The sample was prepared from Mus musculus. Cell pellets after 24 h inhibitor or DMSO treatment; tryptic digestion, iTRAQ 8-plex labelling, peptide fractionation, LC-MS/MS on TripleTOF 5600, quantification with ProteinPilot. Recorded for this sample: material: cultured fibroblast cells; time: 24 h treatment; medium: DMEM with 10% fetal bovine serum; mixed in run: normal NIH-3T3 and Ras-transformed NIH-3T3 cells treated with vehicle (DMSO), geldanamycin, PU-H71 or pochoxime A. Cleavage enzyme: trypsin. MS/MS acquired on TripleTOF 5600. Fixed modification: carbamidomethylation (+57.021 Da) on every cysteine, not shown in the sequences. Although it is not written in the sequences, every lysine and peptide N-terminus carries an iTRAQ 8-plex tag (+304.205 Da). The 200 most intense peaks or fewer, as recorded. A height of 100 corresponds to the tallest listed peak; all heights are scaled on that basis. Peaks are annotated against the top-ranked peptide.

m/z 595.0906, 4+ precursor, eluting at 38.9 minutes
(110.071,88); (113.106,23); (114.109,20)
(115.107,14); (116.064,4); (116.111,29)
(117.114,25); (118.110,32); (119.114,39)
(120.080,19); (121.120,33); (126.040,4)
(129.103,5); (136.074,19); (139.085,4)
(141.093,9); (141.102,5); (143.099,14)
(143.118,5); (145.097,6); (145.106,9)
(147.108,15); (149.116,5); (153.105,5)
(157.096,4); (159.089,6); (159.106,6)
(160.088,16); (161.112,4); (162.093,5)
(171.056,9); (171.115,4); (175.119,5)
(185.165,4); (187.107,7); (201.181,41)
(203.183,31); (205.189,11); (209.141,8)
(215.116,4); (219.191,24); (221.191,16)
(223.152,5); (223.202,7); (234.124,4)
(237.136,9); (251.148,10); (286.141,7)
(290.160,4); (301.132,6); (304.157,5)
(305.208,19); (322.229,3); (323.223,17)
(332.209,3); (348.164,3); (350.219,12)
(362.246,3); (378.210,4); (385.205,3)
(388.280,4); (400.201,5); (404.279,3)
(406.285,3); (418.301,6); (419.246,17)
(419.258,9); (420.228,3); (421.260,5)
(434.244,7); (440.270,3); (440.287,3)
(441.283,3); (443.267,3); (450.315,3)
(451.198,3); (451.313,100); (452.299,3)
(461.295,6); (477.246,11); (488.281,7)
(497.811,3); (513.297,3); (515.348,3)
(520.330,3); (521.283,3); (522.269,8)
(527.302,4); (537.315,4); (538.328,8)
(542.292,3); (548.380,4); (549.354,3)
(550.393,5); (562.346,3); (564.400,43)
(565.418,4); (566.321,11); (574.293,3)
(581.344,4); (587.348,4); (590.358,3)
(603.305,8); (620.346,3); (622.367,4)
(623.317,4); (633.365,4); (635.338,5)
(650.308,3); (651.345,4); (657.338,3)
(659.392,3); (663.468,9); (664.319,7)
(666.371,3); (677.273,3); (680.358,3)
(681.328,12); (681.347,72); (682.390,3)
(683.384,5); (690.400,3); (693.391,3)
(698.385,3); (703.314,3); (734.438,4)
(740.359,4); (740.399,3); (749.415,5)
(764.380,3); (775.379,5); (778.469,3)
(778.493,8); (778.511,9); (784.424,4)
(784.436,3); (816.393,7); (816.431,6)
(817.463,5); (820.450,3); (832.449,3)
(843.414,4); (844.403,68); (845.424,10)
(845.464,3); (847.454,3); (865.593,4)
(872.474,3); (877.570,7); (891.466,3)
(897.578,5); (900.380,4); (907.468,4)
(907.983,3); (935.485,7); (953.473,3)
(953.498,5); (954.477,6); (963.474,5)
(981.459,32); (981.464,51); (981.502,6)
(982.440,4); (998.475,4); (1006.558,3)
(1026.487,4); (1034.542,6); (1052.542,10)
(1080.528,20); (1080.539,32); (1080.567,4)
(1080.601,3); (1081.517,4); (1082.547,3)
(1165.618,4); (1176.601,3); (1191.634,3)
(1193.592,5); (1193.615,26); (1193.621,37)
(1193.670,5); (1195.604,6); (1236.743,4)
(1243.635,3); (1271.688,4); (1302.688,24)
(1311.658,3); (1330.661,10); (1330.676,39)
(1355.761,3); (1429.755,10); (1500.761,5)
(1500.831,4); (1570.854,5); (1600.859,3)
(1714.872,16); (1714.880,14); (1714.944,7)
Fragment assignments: y1 +K (451.313), y2 +I (564.400), y3 +V (663.468), y4 +D (778.493), y5 +V (877.570), b1 +N (419.258), b2 +F (566.321), b3 +D (681.347), b4 +Y (844.403), b5 +H (981.464), b6 +V (1080.539), b7 +L (1193.621), b8 +H (1330.676), b9 +V (1429.755), b9³⁺ (477.246), b10 +A (1500.761), b12 +VD (1714.880), b13²⁺ +V (907.468), b3-NH3 (664.319), b5-H2O (963.474), b7-NH3 (1176.601), b8-NH3²⁺ (657.338), a2 (538.328), a5 (953.473), a6 (1052.542), a7 (1165.618), a8 (1302.688), internal-HV-CO (209.141), internal-LH-CO (223.152), internal-HV (237.136), internal-LH (251.148), internal-AVD (286.141), internal-HVL (350.219), internal-VAVD (385.205), Imm-H (110.071), Imm-Y (136.074), tag reporter (113.106), tag reporter (114.109), tag reporter (115.107), tag reporter (116.111), tag reporter (117.114), tag reporter (118.110), tag reporter (119.114), tag reporter (121.120)
Suggested sequence: NFDYHVLHVAVDVIK (prob. 0.99)
Modifications: only the fixed ones
Molecular formula: C97[13C]14H173N27[15N]2O28
Calculated mass: 2376.3415 Da
Error: -3.5 ppm
Share of listed intensity explained: 51%
Backbone bonds with an ion: 14 of 14
Observed mass: 2376.333 Da